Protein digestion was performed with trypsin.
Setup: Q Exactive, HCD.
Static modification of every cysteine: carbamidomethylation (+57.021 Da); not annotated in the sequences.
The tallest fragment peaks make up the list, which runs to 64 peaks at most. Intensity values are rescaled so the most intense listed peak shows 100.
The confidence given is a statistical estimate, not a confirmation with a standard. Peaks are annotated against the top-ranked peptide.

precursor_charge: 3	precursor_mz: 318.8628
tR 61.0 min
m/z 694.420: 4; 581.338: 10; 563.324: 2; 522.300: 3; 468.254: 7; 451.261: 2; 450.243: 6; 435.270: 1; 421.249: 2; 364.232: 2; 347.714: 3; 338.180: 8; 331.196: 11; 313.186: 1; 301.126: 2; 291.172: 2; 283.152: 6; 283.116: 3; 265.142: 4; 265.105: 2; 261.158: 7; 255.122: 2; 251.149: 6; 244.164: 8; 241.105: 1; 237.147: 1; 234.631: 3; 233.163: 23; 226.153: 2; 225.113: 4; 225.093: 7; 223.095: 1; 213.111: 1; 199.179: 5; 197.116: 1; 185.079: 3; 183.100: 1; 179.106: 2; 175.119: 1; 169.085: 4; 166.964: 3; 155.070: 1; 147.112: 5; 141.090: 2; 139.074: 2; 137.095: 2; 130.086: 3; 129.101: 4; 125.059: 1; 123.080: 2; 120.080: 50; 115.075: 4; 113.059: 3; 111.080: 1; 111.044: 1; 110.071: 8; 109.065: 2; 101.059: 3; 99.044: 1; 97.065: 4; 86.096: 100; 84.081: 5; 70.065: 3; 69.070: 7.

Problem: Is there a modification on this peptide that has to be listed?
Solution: No modifications to list.

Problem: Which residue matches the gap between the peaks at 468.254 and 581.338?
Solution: The distance between the peaks is 113.084, which fits the residue mass of leucine or isoleucine (L/I), 113.084.

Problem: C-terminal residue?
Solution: Lysine, written K.

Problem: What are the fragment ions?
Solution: y1+ 147.112, y2+ 244.164, y3+ 331.196, y4+ 468.254, y4++ 234.631, y5+ 581.338, y5++ 291.172, y6+ 694.420, y6++ 347.714, y7++ 421.249, b2+ 261.158, y1-H2O+ 129.101, y1-NH3+ 130.086, y2-H2O+ 226.153, y4-H2O+ 450.243, y5-H2O+ 563.324, a2+ 233.163, precursor-NH3+++ 313.186, internal-IH 251.149, internal-IHS 338.180, internal-LIH 364.232, internal-LIHS 451.261, immonium P 70.065, immonium K-NH3 84.081, immonium L/I 86.096, immonium H 110.071, immonium F 120.080

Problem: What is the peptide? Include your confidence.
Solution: IFLIHSPK, 99%

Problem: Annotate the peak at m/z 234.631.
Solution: Peak at m/z 234.631, assigned y4++: the last 4 residues (HSPK), charge 2+.

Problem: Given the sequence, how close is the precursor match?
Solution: Theory gives m/z 318.8639; the error is then -3.4 ppm.

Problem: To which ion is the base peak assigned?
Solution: What appears at m/z 86.096 is immonium L/I, namely the immonium ion of leucine or isoleucine.